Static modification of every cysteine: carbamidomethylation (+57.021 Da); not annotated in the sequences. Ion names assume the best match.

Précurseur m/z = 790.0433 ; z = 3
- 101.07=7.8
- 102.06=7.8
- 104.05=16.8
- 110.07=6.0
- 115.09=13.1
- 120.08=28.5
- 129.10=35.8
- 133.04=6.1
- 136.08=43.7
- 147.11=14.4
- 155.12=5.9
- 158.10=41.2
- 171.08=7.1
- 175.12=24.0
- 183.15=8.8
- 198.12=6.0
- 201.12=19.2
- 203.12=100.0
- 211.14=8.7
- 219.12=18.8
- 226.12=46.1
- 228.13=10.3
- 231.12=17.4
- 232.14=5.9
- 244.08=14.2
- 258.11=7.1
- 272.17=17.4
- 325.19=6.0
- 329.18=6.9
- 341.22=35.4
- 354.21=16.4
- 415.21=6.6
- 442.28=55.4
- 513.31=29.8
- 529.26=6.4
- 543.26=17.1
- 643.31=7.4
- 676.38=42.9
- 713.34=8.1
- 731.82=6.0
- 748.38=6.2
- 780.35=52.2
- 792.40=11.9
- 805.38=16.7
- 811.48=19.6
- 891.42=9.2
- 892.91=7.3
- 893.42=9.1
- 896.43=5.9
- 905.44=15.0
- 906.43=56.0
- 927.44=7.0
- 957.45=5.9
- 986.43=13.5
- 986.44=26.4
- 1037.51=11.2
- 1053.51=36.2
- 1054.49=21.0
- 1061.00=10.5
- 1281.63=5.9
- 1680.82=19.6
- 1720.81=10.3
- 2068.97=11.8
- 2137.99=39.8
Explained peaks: y1 (175.12) | y2 (232.14) | y4 (442.28) | y5 (513.31) | y6 (676.38) | y8 (906.43) | y9 (1053.51) | y11 (1281.63) | y15++ (892.91) | y18 (2137.99) | y18+++ (713.34) | b2 (231.12) | y15-CH4SO (1720.81) | y18-NH3++ (1061.00) | b13-H2O++ (780.35) | a2 (203.12) | int PL-CO (183.15) | int PQ-CO (198.12) | int PL (211.14) | int PQ (226.12) | int VPQ (325.19) | int PQK (354.21) | imm Q (101.07) | imm E (102.06) | imm M (104.05) | imm F (120.08) | imm C(cam) (133.04) | imm Y (136.08) | y15++ 13C (893.42)
Top candidate: MVPQKPM(ox)CVEVFN(deam)DYAPLGR, probability 80%
Observed mass: 2367.108 Da

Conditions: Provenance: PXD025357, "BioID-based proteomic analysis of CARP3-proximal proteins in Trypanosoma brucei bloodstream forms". Sample origin: Trypanosoma brucei. Digestion enzyme: trypsin. The instrument used was Q Exactive. Multiply charged fragments may be listed at their singly charged m/z, since the data were charge-deconvoluted.